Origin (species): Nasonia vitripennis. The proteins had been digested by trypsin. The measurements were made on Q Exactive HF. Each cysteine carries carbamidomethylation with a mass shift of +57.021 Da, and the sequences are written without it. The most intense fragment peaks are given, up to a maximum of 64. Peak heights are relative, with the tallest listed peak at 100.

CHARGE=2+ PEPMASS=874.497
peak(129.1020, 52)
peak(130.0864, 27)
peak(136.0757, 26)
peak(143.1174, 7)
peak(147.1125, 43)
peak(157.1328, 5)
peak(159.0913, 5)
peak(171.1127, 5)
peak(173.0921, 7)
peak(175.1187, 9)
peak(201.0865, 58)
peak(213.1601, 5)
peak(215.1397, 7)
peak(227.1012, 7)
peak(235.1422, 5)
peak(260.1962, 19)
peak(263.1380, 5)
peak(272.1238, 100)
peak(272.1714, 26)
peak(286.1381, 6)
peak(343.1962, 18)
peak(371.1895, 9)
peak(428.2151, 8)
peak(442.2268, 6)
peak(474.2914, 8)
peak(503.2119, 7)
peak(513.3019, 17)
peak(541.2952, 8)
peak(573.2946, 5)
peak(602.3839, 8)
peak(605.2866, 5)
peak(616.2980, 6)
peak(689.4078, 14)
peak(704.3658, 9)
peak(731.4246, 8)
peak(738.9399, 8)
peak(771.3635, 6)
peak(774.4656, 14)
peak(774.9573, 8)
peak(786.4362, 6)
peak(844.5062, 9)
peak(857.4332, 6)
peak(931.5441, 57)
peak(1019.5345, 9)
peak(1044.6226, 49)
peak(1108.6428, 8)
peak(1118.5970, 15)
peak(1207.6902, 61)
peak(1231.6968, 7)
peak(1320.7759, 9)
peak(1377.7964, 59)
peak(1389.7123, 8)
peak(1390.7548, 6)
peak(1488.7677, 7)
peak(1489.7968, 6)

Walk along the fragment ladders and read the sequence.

The precursor's neutral mass is 1746.979 Da, given m/z 874.497 and charge 2+.

In the y series, reading runs from the C-terminus and begins at water plus a proton (19.018):
y1 147.1125: +128.0947 = K
y2 260.1962: +113.0837 = L/I
y4 474.2914: +214.0952 = a mass that would fit D + V
y5 602.3839: +128.0925 = K
y6 731.4246: +129.0407 = E
y7 844.5062: +113.0816 = L/I
y8 931.5441: +87.0379 = S
y9 1044.6226: +113.0785 = L/I
y10 1207.6902: +163.0676 = Y
y11 1320.7759: +113.0857 = L/I
y12 1377.7964: +57.0205 = G
From the last y ion to the intact peptide (MH+): 370.19 = an open gap

We read the b series from the N-terminus, starting from a proton (1.007):
b2 201.0865: +200.0792 = a mass that would fit A + E
b3 272.1238: +71.0373 = A
b4 371.1895: +99.0657 = V
b5 428.2151: +57.0256 = G
b6 541.2952: +113.0801 = L/I
b7 704.3658: +163.0706 = Y
b ion 1389.7123: +685.3465 = an open gap
b ion 1488.7677: +99.0554 = V
Subtract the last b ion from the whole peptide (MH+, less water): 241.21 = an open gap

Between the cleavages of b 1389.7123 and y 474.2914, by the precursor mass: 115.01 = D

Partial sequence: [200.0792]AVGLYLSLEKDVLK. L is written for L/I.

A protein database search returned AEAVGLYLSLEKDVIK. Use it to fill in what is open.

200.0792 Da is AE, whose residues add up to 200.080.
Total: 1746.977 Da calculated, 1746.979 Da from the precursor.

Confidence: 99%
Identified fragments:
| m/z | ion |
|---|---|
| 129.1020 | y1-H2O |
| 130.0864 | y1-NH3 |
| 136.0757 | imm(Y) |
| 143.1174 | AV-CO internal |
| 147.1125 | y1 |
| 171.1127 | AV internal |
| 173.0921 | a2 |
| 201.0865 | b2 |
| 213.1601 | VI internal |
| 260.1962 | y2 |
| 272.1238 | b3 |
| 343.1962 | a4 |
| 371.1895 | b4 |
| 428.2151 | b5 |
| 474.2914 | y4 |
| 513.3019 | a6 |
| 541.2952 | b6 |
| 602.3839 | y5 |
| 689.4078 | y12++ |
| 704.3658 | b7 |
| 731.4246 | y6 |
| 738.9399 | y13++ |
| 774.4656 | y14++ |
| 844.5062 | y7 |
| 931.5441 | y8 |
| 1044.6226 | y9 |
| 1207.6902 | y10 |
| 1320.7759 | y11 |
| 1377.7964 | y12 |
| 1389.7123 | b13 |
| 1488.7677 | b14 |